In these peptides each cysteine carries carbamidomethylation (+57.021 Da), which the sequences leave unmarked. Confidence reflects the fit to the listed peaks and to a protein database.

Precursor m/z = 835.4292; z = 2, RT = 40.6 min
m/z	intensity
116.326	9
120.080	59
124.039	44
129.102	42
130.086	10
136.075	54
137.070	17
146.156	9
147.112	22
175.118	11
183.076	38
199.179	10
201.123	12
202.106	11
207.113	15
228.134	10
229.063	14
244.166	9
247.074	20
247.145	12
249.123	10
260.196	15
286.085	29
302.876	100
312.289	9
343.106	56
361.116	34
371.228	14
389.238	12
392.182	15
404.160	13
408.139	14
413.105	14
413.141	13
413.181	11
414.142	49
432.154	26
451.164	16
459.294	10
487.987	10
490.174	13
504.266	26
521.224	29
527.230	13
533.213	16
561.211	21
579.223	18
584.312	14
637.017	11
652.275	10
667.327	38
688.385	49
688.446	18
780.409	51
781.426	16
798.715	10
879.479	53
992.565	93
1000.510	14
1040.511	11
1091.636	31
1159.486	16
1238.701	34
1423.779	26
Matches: unassigned

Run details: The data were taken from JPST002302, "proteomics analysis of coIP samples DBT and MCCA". The sample comes from Mus musculus. Conditions of this sample: genotype: wild type; treatment: anti-MCCA antibody pull-down. Peptides were generated by digestion with trypsin. Acquisition: HCD on Q Exactive.